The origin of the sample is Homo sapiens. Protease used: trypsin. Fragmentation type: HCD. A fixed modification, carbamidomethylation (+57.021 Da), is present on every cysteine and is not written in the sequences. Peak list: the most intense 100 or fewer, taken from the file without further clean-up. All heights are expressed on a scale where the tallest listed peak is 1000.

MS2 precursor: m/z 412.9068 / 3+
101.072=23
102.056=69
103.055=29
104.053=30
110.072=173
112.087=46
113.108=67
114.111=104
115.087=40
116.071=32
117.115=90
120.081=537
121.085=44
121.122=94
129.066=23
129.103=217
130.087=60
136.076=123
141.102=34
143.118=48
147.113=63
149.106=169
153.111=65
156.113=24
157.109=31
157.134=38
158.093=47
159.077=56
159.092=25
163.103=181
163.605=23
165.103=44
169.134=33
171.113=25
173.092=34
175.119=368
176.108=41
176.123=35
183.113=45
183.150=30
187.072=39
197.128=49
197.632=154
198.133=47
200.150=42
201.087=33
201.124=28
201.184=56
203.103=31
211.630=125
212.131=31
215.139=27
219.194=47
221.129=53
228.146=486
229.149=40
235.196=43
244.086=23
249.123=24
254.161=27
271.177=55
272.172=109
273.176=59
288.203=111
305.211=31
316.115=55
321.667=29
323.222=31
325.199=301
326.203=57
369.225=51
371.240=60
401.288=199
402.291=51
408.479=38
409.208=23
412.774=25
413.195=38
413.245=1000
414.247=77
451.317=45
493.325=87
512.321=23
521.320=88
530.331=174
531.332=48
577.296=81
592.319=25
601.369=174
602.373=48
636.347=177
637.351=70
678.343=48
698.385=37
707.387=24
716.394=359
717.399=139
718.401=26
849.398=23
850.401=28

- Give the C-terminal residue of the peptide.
  Arginine, i.e. R.

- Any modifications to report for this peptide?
  No, none.

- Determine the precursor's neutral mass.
  Result 1235.699 Da; calc: (m/z − 1.00728) × 3.

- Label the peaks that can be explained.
  102.06 E immonium; 112.09 R-NH3 immonium; 157.11 y1-H2O; 158.09 y1-NH3; 159.08 internal-DA-CO; 163.10 b3++; 163.61 b3++ isotope; 169.13 internal-PV-CO; 173.09 internal-AE-CO; 175.12 y1; 176.12 y1 isotope; 187.07 internal-DA; 197.13 internal-PV; 200.15 a2; 201.09 internal-AE; 211.63 b4++; 212.13 b4++ isotope; 228.15 b2; 229.15 b2 isotope; 271.18 y2-NH3; 288.20 y2; 316.12 internal-DAE; 325.20 b3; 326.20 b3 isotope; 401.29 y3; 402.29 y3 isotope; 409.21 internal-PPVD; 493.33 a5; 512.32 y4-H2O; 521.32 b5; 530.33 y4; 531.33 y4 isotope; 601.37 y5; 602.37 y5 isotope; 636.35 b6; 637.35 b6 isotope; 698.39 y6-H2O; 707.39 b7; 716.39 y6; 717.40 y6 isotope; 718.40 y6 2nd isotope

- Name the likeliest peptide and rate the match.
    RAPPVDAEILR, 99%

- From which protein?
  PAN2-PAN3 deadenylation complex catalytic subunit PAN2 (PAN2, Q504Q3), residues 422 to 432.

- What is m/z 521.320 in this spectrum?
  m/z 521.320 is labelled b5, which refers to the first 5 residues (RAPPV), charge 1+.

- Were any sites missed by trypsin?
  The enzyme failed to cut after R1, giving a count of 1.

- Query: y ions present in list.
  y1, y2, y3, y4, y5 and y6.